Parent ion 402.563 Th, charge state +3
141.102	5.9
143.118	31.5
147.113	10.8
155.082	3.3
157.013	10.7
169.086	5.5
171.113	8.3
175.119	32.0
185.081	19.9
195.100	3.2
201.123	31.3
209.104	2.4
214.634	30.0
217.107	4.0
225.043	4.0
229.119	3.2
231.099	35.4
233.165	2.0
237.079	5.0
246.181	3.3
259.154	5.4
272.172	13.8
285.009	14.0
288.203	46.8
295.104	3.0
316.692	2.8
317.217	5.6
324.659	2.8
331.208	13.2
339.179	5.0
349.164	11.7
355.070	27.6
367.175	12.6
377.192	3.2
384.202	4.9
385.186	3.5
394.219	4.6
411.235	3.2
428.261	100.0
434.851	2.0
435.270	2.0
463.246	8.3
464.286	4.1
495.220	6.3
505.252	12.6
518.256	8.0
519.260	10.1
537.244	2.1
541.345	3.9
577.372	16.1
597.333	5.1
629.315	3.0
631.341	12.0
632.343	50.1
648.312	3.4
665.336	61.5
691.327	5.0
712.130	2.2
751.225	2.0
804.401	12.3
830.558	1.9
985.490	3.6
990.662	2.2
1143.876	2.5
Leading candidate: KGHAVGDIPGVR
Match confidence: 90%
Mods: none
Formula: C52H88N18O15
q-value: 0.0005
Protein: Small ribosomal subunit protein uS12 (Rps23, P62267)
Location: 108-119
Protein's organism: Mus musculus
Precursor neutral mass: 1204.667 Da
Order not fixed by the main ion series: K1-A4, V5-D7, G10-V11
Fragment ions: 175.119 [y1 +R], 331.208 [y3 +GV], 428.261 [y4 +P], 214.634 [y4^2+], 541.345 [y5 +I], 394.219 [b4], 665.336 [b7 +VGD], 411.235 [y4-NH3], 377.192 [b4-NH3], 648.312 [b7-NH3], 324.659 [b7-NH3^2+]

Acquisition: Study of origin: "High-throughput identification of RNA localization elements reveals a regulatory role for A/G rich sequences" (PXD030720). The sample analysed here came from Mus musculus. The sample: material: RNA pull-down eluate from differentiated neuronal cell lysate; extract: desthiobiotinylated RNA affinity purification. The sample was digested using trypsin. Measurements were performed with Q Exactive HF as the instrument. Note that fragments of known charge are reported as if singly charged.